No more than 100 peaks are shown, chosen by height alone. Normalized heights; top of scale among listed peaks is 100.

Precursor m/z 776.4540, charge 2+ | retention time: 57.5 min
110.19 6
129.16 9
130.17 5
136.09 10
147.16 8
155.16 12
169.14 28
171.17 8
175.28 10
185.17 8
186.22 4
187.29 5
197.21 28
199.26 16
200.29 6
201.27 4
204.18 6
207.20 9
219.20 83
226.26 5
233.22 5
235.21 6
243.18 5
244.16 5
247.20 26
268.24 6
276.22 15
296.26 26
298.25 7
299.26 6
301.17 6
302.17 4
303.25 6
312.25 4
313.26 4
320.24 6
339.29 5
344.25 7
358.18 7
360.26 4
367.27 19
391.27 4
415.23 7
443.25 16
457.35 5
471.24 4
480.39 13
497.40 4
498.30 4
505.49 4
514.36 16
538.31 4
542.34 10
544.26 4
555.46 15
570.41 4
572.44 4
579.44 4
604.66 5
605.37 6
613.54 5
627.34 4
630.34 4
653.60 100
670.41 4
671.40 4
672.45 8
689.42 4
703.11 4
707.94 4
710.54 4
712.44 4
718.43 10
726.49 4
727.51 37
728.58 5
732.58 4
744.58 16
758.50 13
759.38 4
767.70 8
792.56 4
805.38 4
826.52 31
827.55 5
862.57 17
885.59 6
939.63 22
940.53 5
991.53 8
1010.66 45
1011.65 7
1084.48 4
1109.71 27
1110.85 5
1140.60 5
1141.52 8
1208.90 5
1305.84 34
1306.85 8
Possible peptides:
1. M[Oxidation]VPVVALVGRPNVGK, very strong
Calculated mass: 1550.8967 Da
Precursor mass error: -2.1 ppm
Intensity explained: 51%
Bond coverage: 12 of 14
Neutral mass: 1550.893 Da
Stretches of unproven order: M1-V2, P11-N12
Ion assignments:
y1	147.16
y2	204.18
y3	303.25
y5	514.36
y6	670.41
y7	727.51
y8	826.52
y9	939.63
y10	1010.66
y11	1109.71
y11(2+)	555.46
y13	1305.84
y13(2+)	653.60
b2	247.20
b3	344.25
b4	443.25
b5	542.34
b7	726.49
y1-H2O	129.16
a2	219.20
a4	415.23
y7 13C	728.58
y8 13C	827.55
y9 13C	940.53
y10 13C	1011.65
y11 13C	1110.85
y13 13C	1306.85

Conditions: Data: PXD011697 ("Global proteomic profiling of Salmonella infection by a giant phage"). Recorded for this sample: organism: Salmonella enterica serovar Typhimurium; material: cells; medium: M9CA medium with glucose. The enzyme used for digestion was trypsin. Acquisition was done on Orbitrap Fusion Lumos. Fragment masses are of low resolution, good to about 0.5 m/z.